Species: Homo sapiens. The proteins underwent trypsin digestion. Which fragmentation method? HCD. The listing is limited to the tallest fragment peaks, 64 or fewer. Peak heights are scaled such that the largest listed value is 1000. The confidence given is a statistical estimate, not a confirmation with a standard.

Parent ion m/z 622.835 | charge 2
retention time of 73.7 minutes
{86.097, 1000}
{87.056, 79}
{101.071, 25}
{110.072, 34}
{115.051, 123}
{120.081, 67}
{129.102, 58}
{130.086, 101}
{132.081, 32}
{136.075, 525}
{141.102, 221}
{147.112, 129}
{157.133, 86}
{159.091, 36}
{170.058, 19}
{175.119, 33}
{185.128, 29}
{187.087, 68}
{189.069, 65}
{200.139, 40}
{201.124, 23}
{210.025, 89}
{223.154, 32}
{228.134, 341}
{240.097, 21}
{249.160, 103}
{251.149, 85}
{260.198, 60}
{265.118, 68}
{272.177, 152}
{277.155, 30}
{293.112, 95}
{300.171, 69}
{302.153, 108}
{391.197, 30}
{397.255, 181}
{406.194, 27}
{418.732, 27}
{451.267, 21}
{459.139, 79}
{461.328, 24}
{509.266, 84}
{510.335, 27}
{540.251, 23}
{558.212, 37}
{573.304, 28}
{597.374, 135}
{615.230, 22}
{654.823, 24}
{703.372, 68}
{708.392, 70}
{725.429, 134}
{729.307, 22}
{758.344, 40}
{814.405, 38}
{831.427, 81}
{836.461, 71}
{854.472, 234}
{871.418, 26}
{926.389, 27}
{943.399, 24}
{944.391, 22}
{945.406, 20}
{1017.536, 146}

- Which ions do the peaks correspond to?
  147.112 → y_1
260.198 → y_2
397.255 → y_3
510.335 → y_4
597.374 → y_5
725.429 → y_6
854.472 → y_7
1017.536 → y_8
509.266 → y_8 2+
115.051 → b_1
228.134 → b_2
391.197 → b_3
129.102 → y_1-H2O
130.086 → y_1-NH3
836.461 → y_7-H2O
418.732 → y_7-H2O 2+
87.056 → a_1
200.139 → a_2
201.124 → internal SL
223.154 → internal LH-CO
249.160 → internal LY-CO
251.149 → internal LH
265.118 → internal YE-CO
277.155 → internal LY
293.112 → internal YE
406.194 → internal LYE
451.267 → internal SLHI
86.097 → imm. L/I
101.071 → imm. Q
110.072 → imm. H
136.075 → imm. Y

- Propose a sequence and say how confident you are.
  (carb)-ALYEQSLHIK
Reliability: 99%

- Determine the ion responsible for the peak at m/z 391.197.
  m/z 391.197 = b_3; the first 3 residues (ALY), charge 1+.

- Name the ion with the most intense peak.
  The ion at m/z 86.097 is imm. L/I, corresponding to the immonium ion of leucine or isoleucine.

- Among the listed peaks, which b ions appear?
  b1, b2 and b3.

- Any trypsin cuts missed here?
  Missed sites: 0.